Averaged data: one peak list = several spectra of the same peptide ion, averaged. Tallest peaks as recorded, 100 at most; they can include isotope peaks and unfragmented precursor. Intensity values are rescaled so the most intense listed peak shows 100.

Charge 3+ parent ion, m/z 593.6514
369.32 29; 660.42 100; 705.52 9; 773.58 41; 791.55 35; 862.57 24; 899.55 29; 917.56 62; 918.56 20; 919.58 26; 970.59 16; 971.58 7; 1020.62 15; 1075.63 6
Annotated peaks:
- 660.42: y5
- 917.56: y8
- 1075.63: y10
- 369.32: b3
- 791.55: b7
- 862.57: b8
- 919.58: b9
- 1020.62: b10
- 899.55: y8-H2O
- 970.59: y9-H2O
- 773.58: b7-H2O
- 918.56: y8 isotope
Proposed sequence: RIVFTSSAGTVNLEER
Confidence: 90%
Modifications: none | Molecular formula: C76H127N23O26 | Calculated monoisotopic mass: 1777.9323 Da | Intensity explained: 96% | Bond coverage: 7 of 15 | Residues whose order the peaks leave open: R1-V3, F4-S6, N12-R16

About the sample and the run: Sample: Zea mays. Note that fragmentation was by HCD. Fragment m/z values are accurate only to about 0.5.